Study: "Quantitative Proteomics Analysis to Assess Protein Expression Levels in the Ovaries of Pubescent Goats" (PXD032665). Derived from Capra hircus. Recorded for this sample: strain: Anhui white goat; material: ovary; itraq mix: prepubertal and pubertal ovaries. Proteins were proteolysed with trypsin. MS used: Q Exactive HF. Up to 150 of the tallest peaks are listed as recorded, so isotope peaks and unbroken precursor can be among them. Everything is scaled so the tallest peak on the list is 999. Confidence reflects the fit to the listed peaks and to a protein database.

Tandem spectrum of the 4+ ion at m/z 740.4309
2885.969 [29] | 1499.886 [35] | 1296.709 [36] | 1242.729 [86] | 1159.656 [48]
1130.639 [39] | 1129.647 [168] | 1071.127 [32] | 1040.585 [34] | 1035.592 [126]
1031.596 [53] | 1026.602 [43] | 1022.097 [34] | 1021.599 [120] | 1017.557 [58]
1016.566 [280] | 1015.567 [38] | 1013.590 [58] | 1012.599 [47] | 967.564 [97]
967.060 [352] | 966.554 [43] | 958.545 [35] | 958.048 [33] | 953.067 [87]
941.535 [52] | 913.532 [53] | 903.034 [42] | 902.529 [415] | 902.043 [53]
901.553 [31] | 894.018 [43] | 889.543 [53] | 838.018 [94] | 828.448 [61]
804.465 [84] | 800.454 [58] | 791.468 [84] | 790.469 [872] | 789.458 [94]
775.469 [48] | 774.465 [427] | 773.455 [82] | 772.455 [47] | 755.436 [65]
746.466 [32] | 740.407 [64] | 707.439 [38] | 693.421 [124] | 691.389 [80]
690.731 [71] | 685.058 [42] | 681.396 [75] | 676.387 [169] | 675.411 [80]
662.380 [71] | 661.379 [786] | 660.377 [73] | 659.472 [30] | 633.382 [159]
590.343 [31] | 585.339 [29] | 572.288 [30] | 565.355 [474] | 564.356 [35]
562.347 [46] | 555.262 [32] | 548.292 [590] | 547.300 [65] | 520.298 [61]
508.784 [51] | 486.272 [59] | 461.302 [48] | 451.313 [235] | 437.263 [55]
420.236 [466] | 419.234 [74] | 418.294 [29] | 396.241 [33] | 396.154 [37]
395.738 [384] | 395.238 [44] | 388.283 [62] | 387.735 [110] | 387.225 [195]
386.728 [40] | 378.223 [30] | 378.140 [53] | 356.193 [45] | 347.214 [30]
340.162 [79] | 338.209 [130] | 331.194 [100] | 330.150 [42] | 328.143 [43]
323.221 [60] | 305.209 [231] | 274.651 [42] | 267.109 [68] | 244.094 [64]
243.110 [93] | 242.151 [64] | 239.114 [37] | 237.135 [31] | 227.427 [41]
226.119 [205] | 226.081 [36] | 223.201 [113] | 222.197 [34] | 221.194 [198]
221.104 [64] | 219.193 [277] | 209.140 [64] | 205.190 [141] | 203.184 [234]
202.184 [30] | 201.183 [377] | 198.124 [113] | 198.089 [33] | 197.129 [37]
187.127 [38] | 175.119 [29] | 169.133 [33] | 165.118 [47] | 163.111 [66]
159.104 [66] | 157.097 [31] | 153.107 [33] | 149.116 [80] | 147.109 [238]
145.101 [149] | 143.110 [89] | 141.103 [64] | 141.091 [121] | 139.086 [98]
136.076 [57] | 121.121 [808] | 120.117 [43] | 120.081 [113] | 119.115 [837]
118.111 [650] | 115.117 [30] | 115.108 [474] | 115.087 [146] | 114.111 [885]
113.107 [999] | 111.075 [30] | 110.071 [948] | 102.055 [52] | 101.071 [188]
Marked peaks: y1 +K[+304.2054] 451.313, y2 +N 565.355, y3 +Q 693.421, y3²⁺ 347.214, y4 +P 790.469, y4²⁺ 395.738, y5 +V 889.543, y6 +H 1026.602, y15³⁺ 804.465, b1 +[+304.2054]-D 420.236, b2 +Q 548.292, b3 +L 661.379, b4 +I 774.465, b5 +Q 902.529, b6 +N 1016.566, b7 +L 1129.647, b8 +L 1242.729, b9²⁺ +K[+304.2054] 838.018, b11²⁺ +EE 967.060, b12²⁺ +H 1035.592, b12³⁺ 690.731, y3-H2O 675.411, y3-NH3 676.387, y4-H2O 772.455, y4-NH3 773.455, y4-NH3²⁺ 387.225, b10-NH3²⁺ 894.018, b11-H2O²⁺ 958.048, a2 520.298, a3 633.382, a4 746.466, int. VP-CO 169.133, int. VP 197.129, int. PQ-CO 198.124, int. HV-CO 209.140, int. PQ 226.119, int. HV 237.135, int. EH-CO 239.114, int. QL 242.151, int. QN 243.110, int. EH 267.109, int. PQN 340.162, int. IQN 356.193, int. K[+304.2054]E 562.347, int. LLK[+304.2054] 659.472, int. K[+304.2054]EE 691.389, int. K[+304.2054]EEH 828.448, Imm-Q 101.071, Imm-E 102.055, Imm-H 110.071, cleaved tag 305.209, reporter ion 113.107, reporter ion 114.111, reporter ion 115.108, reporter ion 115.117, reporter ion 118.111, reporter ion 119.115, reporter ion 120.117, reporter ion 121.121, Imm-H isotope 111.075, y4²⁺ isotope 396.241, b3 isotope 662.380, b4 isotope 775.469, y4 isotope 791.468, b11-H2O²⁺ isotope 958.545, b11²⁺ isotope 967.564
Ranking:
1. [+304.2054]-DQLIQNLLK[+304.2054]EEHVPQNK[+304.2054]: 99%
Modified residues: an iTRAQ 8-plex tag on the N-terminus, an iTRAQ 8-plex tag on K9 and an iTRAQ 8-plex tag on K17 | Elemental formula: C110[13C]21H220N35[15N]3O38 | Precursor error: -4.1 ppm | Share of listed intensity explained: 71% | Bond coverage: 15 of 16 | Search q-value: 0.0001 | Observed mass: 2957.694 Da | Residues whose order the peaks leave open: none